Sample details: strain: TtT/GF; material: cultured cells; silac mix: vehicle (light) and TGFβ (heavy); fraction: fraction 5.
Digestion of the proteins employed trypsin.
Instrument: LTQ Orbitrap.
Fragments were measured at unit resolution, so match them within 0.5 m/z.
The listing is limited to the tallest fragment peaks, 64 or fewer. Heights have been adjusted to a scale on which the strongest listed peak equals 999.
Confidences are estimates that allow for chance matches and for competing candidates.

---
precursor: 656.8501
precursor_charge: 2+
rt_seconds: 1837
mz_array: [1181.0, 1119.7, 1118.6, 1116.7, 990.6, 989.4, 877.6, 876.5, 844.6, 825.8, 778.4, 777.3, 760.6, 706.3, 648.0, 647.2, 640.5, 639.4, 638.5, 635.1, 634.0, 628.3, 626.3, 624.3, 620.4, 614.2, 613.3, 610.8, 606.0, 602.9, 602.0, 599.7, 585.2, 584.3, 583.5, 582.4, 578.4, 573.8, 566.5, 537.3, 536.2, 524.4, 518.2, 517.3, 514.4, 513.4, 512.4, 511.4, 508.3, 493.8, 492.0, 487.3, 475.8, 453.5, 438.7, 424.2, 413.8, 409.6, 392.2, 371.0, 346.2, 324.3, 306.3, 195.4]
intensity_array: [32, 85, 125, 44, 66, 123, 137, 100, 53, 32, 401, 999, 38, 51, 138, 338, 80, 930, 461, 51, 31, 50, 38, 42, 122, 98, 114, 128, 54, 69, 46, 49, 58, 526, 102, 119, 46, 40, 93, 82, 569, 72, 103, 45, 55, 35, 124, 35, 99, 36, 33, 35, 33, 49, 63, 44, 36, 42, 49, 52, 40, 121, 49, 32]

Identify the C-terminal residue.
Arginine, written R.

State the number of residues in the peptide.
The peptide has 11 residues.

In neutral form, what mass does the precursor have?
It comes to 1311.686 Da, via (m/z − 1.00728) × 2.

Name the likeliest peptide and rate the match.
GHELVPLEQER(+6)
How sure: 99%
Runners-up: n/a

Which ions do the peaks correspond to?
{"b3": 324.3, "a5": 508.3, "b5-H2O": 518.2, "b5": 536.2, "b5 13C": 537.3, "y10++": 628.3, "y6": 777.3, "y6 13C": 778.4, "y7": 876.5, "y8": 989.4, "y8 13C": 990.6, "y9": 1118.6, "y9 13C": 1119.7}

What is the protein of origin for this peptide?
E3 ubiquitin-protein ligase TRIM47 (Trim47, Q8C0E3), residues 215 to 225.

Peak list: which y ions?
y6, y7, y8, y9 and y10.

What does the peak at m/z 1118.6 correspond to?
Ion y9 is the peak at m/z 1118.6: the last 9 residues (ELVPLEQER), charge 1+.